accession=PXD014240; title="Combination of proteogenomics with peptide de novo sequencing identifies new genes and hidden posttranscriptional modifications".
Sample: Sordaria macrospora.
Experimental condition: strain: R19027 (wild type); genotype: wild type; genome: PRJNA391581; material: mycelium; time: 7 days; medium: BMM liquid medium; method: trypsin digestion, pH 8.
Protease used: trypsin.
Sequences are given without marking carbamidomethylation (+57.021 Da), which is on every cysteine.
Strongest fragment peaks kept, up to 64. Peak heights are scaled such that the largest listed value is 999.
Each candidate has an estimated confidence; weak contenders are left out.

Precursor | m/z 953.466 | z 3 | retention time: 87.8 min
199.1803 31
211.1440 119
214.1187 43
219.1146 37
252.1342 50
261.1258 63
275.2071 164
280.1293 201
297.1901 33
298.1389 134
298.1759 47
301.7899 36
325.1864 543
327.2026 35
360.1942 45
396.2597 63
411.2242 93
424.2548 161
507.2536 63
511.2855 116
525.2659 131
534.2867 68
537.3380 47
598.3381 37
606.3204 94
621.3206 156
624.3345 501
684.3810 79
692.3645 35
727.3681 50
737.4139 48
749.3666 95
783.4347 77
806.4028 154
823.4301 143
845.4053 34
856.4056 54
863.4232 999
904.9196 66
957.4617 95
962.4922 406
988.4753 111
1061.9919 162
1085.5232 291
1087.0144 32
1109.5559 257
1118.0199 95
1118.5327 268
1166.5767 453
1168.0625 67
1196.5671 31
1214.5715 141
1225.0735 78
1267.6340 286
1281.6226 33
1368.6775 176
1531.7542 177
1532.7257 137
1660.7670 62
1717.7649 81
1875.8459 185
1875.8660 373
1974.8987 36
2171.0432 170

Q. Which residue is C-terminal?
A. K (lysine).

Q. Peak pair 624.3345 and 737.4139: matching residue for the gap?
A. The observed gap, 113.0794, agrees with the residue mass of leucine or isoleucine (L/I), 113.0841.

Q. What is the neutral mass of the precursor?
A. 2857.376 Da, obtained as 3 × (m/z − 1.00728).

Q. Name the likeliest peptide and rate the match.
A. (ac)-ASPLNVLM(ox)VGTGEYTTGFVGGGASGSDKK
Certainty: almost certain, 99%
Not ruled out: none found

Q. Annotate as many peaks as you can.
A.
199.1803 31 ?
211.1440 119 PL internal
214.1187 43 NV internal
219.1146 37 ?
252.1342 50 ?
261.1258 63 LM(ox) internal
275.2071 164 y(2)
280.1293 201 b(3)-H2O
297.1901 33 ?
298.1389 134 b(3)
298.1759 47 SPL internal
301.7899 36 ?
325.1864 543 PLN internal
327.2026 35 LNV internal
360.1942 45 VLM(ox) internal
396.2597 63 ?
411.2242 93 b(4)
424.2548 161 PLNV internal
507.2536 63 b(5)-H2O
511.2855 116 ?
525.2659 131 b(5)
534.2867 68 y(5)
537.3380 47 PLNVL internal
598.3381 37 ?
606.3204 94 b(6)-H2O
621.3206 156 y(6)
624.3345 501 b(6)
684.3810 79 ?
692.3645 35 y(7)
727.3681 50 ?
737.4139 48 b(7)
749.3666 95 y(8)
783.4347 77 ?
806.4028 154 y(9)
823.4301 143 ?
845.4053 34 y(10)-H2O
856.4056 54 ?
863.4232 999 y(10)
904.9196 66 ?
957.4617 95 ?
962.4922 406 y(11)
988.4753 111 ?
1061.9919 162 ?
1085.5232 291 ?
1087.0144 32 ?
1109.5559 257 y(12)
1118.0199 95 y(23)++
1118.5327 268 ?
1166.5767 453 y(13)
1168.0625 67 ?
1196.5671 31 ?
1214.5715 141 ?
1225.0735 78 ?
1267.6340 286 y(14)
1281.6226 33 ?
1368.6775 176 y(15)
1531.7542 177 y(16)
1532.7257 137 ?
1660.7670 62 y(17)
1717.7649 81 ?
1875.8459 185 ?
1875.8660 373 y(20)
1974.8987 36 ?
2171.0432 170 ?

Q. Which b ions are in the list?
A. b3, b4, b5, b6 and b7.

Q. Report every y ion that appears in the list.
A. y2, y5, y6, y7, y8, y9, y10, y11, y12, y13, y14, y15, y16, y17, y20 and y23.